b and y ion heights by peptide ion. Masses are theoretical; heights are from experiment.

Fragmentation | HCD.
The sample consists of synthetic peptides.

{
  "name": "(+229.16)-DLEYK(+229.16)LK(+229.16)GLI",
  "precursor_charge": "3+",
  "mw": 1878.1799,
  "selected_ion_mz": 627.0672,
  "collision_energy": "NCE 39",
  "mz_values": [1107.645, 772.549, 768.002, 750.387, 711.460, 659.465, 646.939, 610.868, 587.324, 565.407, 554.326, 458.281, 345.197, 245.186],
  "intensity_values": [4, 31, 52, 20, 48, 45, 40, 18, 69, 11, 42, 29, 100, 3],
  "ann": ["b5", "y5", "y9++", "b4", "y8++", "y4", "y7++", "b6++", "b3", "y6++", "b5++", "b2", "b1", "y2"]
}

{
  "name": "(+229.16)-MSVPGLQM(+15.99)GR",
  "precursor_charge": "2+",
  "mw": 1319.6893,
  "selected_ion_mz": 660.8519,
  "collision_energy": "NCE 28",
  "mz_values": [1146.585, 1089.563, 960.493, 942.528, 873.461, 814.469, 774.393, 701.385, 677.340, 644.364, 547.311, 507.234, 448.243, 361.211, 232.140, 175.119],
  "intensity_values": [4, 1, 13, 22, 4, 35, 29, 35, 2, 3, 100, 1, 66, 42, 14, 23],
  "ann": ["b9", "b8", "y9", "b7", "y8", "b6", "y7", "b5", "y6", "b4", "b3", "y4", "b2", "b1", "y2", "y1"]
}

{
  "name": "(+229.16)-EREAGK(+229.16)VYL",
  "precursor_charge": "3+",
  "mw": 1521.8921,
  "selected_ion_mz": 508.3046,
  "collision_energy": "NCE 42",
  "mz_values": [1008.593, 879.550, 808.513, 772.415, 751.492, 715.394, 644.357, 614.874, 582.851, 565.340, 386.711, 359.213, 322.682, 295.165, 258.161, 132.102],
  "intensity_values": [10, 21, 21, 69, 3, 7, 7, 14, 24, 31, 21, 48, 38, 100, 90, 34],
  "ann": ["y7", "y6", "y5", "b5", "y4", "b4", "b3", "b7++", "y8++", "b6++", "b5++", "b1", "b3++", "y2", "b2++", "y1"]
}

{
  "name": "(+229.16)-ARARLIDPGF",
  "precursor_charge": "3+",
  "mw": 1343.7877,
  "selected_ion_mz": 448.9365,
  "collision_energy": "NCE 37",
  "mz_values": [590.362, 561.851, 513.325, 455.811, 399.269, 342.727, 320.160, 301.207, 229.158, 223.108, 166.086],
  "intensity_values": [12, 7, 100, 33, 16, 23, 23, 2, 7, 7, 33],
  "ann": ["b9++", "b8++", "b7++", "b6++", "b5++", "b4++", "y3", "b1", "b2++", "y2", "y1"]
}

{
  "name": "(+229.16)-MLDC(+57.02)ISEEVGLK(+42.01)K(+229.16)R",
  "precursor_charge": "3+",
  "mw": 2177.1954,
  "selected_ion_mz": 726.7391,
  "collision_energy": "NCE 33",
  "mz_values": [1207.554, 1078.511, 1002.549, 971.656, 949.468, 909.503, 872.588, 862.436, 852.961, 795.448, 749.352, 715.432, 658.890, 615.374, 589.322, 550.853, 532.377, 486.332, 474.295, 436.798, 361.211, 351.745, 175.119],
  "intensity_values": [19, 15, 23, 5, 14, 29, 20, 18, 21, 81, 26, 12, 19, 5, 89, 52, 7, 100, 20, 10, 45, 4, 57],
  "ann": ["b8", "b7", "b13++", "y6", "b6", "y13++", "y5", "b5", "y12++", "y11++", "b4", "y10++", "y9++", "y8++", "b3", "y7++", "y2", "y6++", "b2", "y5++", "b1", "y3++", "y1"]
}

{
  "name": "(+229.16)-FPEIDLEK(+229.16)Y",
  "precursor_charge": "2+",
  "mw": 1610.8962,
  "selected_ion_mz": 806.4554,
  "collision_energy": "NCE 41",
  "mz_values": [1235.672, 1138.619, 1073.572, 1009.577, 944.529, 896.493, 831.445, 781.466, 716.418, 715.918, 668.382, 603.334, 539.339, 474.291, 377.239],
  "intensity_values": [38, 6, 11, 14, 7, 22, 41, 42, 8, 1, 23, 33, 49, 4, 100],
  "ann": ["y8", "y7", "b7", "y6", "b6", "y5", "b5", "y4", "b4", "b8++", "y3", "b3", "y2", "b2", "b1"]
}

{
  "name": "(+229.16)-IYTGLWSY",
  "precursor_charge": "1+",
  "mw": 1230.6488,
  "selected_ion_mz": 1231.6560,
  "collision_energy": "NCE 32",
  "mz_values": [1050.582, 963.550, 889.409, 777.471, 664.387, 607.365, 506.318, 455.193, 343.254],
  "intensity_values": [25, 42, 2, 100, 74, 35, 39, 2, 47],
  "ann": ["b7", "b6", "y7", "b5", "b4", "b3", "b2", "y3", "b1"]
}

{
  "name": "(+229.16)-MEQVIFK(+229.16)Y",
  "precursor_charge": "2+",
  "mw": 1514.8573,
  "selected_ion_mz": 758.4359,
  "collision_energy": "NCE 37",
  "mz_values": [1155.661, 1026.619, 977.533, 898.560, 830.464, 799.492, 717.380, 686.407, 667.899, 618.312, 539.339, 490.253, 361.211, 182.081],
  "intensity_values": [21, 18, 32, 25, 76, 50, 100, 70, 41, 91, 41, 57, 34, 1],
  "ann": ["y7", "y6", "b6", "y5", "b5", "y4", "b4", "y3", "b7++", "b3", "y2", "b2", "b1", "y1"]
}

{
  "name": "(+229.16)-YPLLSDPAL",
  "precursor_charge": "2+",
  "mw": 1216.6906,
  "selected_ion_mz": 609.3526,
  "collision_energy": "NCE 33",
  "mz_values": [1086.603, 918.513, 803.486, 716.454, 603.370, 393.234, 300.192, 203.139, 132.102],
  "intensity_values": [4, 100, 12, 18, 33, 23, 46, 5, 3],
  "ann": ["b8", "b6", "b5", "b4", "b3", "b1", "y3", "y2", "y1"]
}

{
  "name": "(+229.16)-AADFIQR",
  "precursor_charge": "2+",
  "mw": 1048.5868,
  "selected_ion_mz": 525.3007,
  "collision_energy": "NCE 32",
  "mz_values": [875.482, 749.394, 747.424, 678.357, 634.340, 563.330, 487.271, 416.262, 372.244, 303.178, 301.207, 175.119],
  "intensity_values": [26, 14, 52, 5, 72, 86, 100, 2, 6, 6, 12, 58],
  "ann": ["b6", "y6", "b5", "y5", "b4", "y4", "b3", "y3", "b2", "y2", "b1", "y1"]
}

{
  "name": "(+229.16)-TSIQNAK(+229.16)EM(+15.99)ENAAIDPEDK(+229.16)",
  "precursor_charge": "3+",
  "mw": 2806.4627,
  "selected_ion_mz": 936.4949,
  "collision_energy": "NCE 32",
  "mz_values": [1087.583, 1046.043, 1016.546, 988.530, 945.509, 931.988, 896.469, 860.951, 832.425, 803.929, 773.435, 739.408, 717.398, 665.890, 659.393, 601.369, 531.334, 491.303, 418.250, 376.276, 331.218],
  "intensity_values": [2, 16, 5, 5, 7, 5, 9, 5, 14, 2, 2, 2, 100, 9, 5, 5, 5, 9, 5, 37, 7],
  "ann": ["y8", "b15++", "y7", "b14++", "y6", "b13++", "b12++", "b11++", "y5", "b10++", "b5", "b9++", "y4", "b8++", "b4", "b7++", "b3", "y2", "b2", "y1", "b1"]
}